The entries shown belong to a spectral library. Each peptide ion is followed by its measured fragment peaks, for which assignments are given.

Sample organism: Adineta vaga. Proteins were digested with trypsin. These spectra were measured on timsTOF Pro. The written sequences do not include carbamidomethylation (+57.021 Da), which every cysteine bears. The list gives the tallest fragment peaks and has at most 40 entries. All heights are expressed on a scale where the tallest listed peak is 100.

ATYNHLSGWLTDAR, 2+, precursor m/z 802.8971
> 246.16 = 7 y2
> 404.19 = 6
> 448.28 = 5
> 462.23 = 5 y4
> 489.27 = 6
> 542.24 = 4
> 553.32 = 4
> 559.26 = 19 a5
> 575.32 = 4 y5
> 578.30 = 14 y10²⁺
> 587.26 = 21 b5
> 635.33 = 6 y11²⁺
> 635.82 = 15
> 658.85 = 4
> 659.35 = 4
> 672.34 = 12 a6
> 690.36 = 100
> 700.34 = 21 b6
> 716.85 = 5 y12²⁺
> 717.35 = 9 y12²⁺+i
> 722.89 = 5
> 752.41 = 5
> 761.40 = 5 y6
> 767.38 = 6 y13²⁺
> 787.37 = 9 b7
> 793.89 = 17 p-H2O²⁺
> 794.39 = 26 p-NH3²⁺
> 795.41 = 5
> 804.94 = 10
> 818.42 = 12 y7
> 826.44 = 5
> 905.45 = 42 y8
> 954.49 = 8
> 1018.53 = 24 y9
> 1055.54 = 13
> 1093.56 = 10
> 1154.60 = 6
> 1155.60 = 17 y10
> 1359.62 = 7 b12
> 1379.72 = 13
How sure: 99%